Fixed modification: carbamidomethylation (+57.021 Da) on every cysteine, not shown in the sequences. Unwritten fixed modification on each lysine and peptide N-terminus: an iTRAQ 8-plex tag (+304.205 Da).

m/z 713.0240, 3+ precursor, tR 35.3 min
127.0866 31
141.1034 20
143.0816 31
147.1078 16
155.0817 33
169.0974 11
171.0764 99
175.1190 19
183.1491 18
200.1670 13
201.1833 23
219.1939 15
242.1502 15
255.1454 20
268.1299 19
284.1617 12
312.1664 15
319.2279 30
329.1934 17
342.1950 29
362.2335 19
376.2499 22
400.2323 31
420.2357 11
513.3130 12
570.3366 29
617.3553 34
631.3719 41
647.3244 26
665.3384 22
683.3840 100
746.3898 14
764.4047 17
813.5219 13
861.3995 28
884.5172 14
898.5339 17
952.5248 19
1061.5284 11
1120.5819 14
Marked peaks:
  175.1190 y1
  420.2357 b1
  647.3244 b4-18
  665.3384 b4
  746.3898 b5-18
  764.4047 b5
  861.3995 y8
  1061.5284 y10
Assignment: DSASVPGSASLGCNLGNAR (90%)
Modifications: only the fixed ones
Molecular formula: C79[13C]7H145N28[15N]O32S
Monoisotopic mass: 2136.0536 Da
Error: -1.6 ppm
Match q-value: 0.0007
Observed mass: 2136.050 Da
Order taken from the database: S2-S4, P6-A9, S10-L11, G12-A18

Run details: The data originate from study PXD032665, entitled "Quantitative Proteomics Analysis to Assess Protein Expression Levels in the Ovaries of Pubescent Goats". The sample was prepared from Capra hircus. The sample: strain: Anhui white goat; material: ovary; itraq mix: prepubertal and pubertal ovaries. The peptides come from proteins digested with trypsin. Instrument = Q Exactive HF.